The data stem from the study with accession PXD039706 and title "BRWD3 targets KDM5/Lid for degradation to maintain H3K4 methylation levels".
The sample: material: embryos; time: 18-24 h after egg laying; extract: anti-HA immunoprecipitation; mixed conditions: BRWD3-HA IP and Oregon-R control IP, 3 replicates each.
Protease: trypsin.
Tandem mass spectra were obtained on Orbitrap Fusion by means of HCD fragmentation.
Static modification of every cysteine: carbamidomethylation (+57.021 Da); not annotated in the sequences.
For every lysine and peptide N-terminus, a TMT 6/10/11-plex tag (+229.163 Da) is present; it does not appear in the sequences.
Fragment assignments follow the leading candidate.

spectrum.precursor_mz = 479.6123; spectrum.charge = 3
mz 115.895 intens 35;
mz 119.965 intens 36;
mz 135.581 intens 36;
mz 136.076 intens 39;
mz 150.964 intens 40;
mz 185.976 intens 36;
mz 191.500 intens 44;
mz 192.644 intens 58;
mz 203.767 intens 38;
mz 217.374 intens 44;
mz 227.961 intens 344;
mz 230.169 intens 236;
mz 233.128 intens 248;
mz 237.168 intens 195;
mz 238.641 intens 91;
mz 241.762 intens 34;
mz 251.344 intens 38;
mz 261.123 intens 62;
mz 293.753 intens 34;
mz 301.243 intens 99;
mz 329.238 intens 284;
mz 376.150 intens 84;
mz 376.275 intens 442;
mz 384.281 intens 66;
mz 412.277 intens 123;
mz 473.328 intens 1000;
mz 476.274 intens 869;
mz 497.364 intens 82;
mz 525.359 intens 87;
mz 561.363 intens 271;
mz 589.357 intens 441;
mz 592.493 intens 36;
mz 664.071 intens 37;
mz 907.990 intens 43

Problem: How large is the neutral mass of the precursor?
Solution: 1435.815 Da. Working: subtract the proton mass 1.00728 from the m/z, then multiply by 3.

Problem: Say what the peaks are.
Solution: 376.275 is y1; 473.328 is y2; 237.168 is y2++; 329.238 is b1; 476.274 is b2; 589.357 is b3; 412.277 is b2-CH4SO; 525.359 is b3-CH4SO; 301.243 is a1; 561.363 is a3; 233.128 is internal-PY-CO; 261.123 is internal-PY; 376.150 is internal-PYD; 136.076 is imm. Y; 230.169 is tag ion

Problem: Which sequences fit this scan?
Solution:
1. VM[Oxidation]LPYDPK (confidence 99%)